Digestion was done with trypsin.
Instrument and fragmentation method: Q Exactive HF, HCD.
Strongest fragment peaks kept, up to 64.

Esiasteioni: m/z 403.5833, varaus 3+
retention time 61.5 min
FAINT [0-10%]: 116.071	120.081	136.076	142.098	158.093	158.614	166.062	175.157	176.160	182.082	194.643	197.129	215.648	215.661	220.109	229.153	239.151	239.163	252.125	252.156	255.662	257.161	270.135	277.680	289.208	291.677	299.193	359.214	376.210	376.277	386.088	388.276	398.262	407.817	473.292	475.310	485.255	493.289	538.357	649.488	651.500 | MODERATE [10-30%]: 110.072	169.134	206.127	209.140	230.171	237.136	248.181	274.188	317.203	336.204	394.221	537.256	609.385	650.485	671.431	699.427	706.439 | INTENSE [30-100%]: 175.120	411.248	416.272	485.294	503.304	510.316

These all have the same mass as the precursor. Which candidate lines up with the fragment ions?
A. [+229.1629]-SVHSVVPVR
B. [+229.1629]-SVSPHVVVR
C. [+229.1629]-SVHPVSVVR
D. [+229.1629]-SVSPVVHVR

Option D: [+229.1629]-SVSPVVHVR.

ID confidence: high
Explained peaks:
immonium H 110.07
y1-NH3 158.09
internal-PV-CO 169.13
y1 175.12
internal-PV 197.13
y3^2 206.13
internal-VH-CO 209.14
intact tag 230.17
internal-VH 237.14
y4^2 255.66
y2-NH3 257.16
y2 274.19
a1 289.21
b1 317.20
internal-VVH 336.20
a2 388.28
y3-NH3 394.22
b2-H2O 398.26
y3 411.25
b2 416.27
a3 475.31
b3-H2O 485.29
y4-NH3 493.29
b3 503.30
y4 510.32
y5 609.39
a5 671.43
b5 699.43
y6 706.44